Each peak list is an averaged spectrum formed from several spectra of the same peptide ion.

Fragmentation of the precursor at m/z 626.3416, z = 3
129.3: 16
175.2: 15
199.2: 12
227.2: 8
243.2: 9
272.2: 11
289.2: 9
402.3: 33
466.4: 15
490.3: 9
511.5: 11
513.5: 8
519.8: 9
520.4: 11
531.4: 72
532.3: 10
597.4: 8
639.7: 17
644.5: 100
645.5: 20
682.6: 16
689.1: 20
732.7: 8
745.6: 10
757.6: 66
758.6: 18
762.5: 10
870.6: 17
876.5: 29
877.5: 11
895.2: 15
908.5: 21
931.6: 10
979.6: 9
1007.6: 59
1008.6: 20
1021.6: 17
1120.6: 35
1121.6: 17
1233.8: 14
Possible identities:
  VPWHIEGGMLLLELNR, 99%
PTMs: none | Chemical formula: C86H137N23O22S | Share of listed intensity explained: 70% | Cleavages seen: 10 of 15 | Residues whose order the peaks leave open: V1-H4, I5-E6
Peak annotations: y5 (644.5) | y4 (531.4) | y6 (757.6) | b9 (1007.6) | b10 (1120.6) | y3 (402.3) | b8 (876.5) | b9 isotope (1008.6) | y5 isotope (645.5) | y6 isotope (758.6) | y7 (870.6) | b10 isotope (1121.6) | y1 (175.2) | b11 (1233.8) | b4 (520.4) | b8 isotope (877.5) | y2-17 (272.2) | y4 isotope (532.3) | b6 (762.5) | y2 (289.2)

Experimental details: The sample originates from Zea mays. Fragmentation by HCD. MS2 resolution: low (0.5 m/z tolerance).